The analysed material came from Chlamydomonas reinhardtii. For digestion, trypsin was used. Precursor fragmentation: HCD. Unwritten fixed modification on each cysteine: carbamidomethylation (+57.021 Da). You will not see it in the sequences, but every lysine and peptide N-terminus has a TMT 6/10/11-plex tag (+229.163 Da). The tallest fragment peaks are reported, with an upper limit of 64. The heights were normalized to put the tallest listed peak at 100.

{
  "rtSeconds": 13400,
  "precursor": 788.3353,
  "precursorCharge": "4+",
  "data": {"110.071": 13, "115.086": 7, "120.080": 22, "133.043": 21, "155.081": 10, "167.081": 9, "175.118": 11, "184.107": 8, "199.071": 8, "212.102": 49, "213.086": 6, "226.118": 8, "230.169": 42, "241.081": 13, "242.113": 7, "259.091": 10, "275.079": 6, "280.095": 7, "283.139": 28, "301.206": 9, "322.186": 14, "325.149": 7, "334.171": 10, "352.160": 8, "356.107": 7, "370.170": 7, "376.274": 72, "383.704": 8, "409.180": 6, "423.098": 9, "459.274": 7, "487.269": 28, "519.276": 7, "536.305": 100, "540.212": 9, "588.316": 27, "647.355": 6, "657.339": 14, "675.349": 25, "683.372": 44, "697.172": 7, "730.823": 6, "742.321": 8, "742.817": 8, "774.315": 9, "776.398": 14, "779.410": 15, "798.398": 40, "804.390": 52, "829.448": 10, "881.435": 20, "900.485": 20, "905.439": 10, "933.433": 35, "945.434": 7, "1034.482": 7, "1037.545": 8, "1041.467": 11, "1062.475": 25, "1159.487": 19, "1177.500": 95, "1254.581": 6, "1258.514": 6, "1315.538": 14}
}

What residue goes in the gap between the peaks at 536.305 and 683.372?
With a residue mass of 147.068, phenylalanine (F) matches the gap of 147.067.

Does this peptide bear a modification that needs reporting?
Yes, record oxidation on M21.

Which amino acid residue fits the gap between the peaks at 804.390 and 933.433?
The two peaks differ by 129.043; this matches glutamate (E), residue mass 129.043.

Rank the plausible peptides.
AGETSEEEDPNASGPAGGCCM(+15.99)DFCK (confidence 0.99)

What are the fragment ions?
120.08 [imm. F]; 133.04 [imm. C(cam)]; 155.08 [internal-GP]; 184.11 [internal-PN-CO]; 212.10 [internal-PN]; 213.09 [internal-DP]; 226.12 [internal-GPA]; 230.17 [whole tag]; 241.08 [internal-EE-H2O]; 242.11 [internal-SGP]; 259.09 [internal-EE]; 275.08 [internal-GGC]; 283.14 [internal-PNA]; 301.21 [b1]; 370.17 [internal-PNAS]; 376.27 [y1]; 423.10 [internal-CM(+15.99)D]; 459.27 [a3]; 487.27 [b3]; 519.28 [y2-NH3]; 536.31 [y2]; 588.32 [b4]; 647.36 [a5]; 657.34 [b5-H2O]; 675.35 [b5]; 683.37 [y3]; 742.32 [y11-CH4SO²⁺]; 742.82 [y11-CH4SO²⁺+i]; 774.32 [y11²⁺]; 776.40 [a6]; 798.40 [y4]; 804.39 [b6]; 881.44 [y5-CH4SO]; 905.44 [a7]; 933.43 [b7]; 945.43 [y5]; 1034.48 [a8]; 1041.47 [y6-CH4SO]; 1062.48 [b8]; 1159.49 [b9-H2O]; 1177.50 [b9]; 1258.51 [y8-CH4SO]; 1315.54 [y9-CH4SO]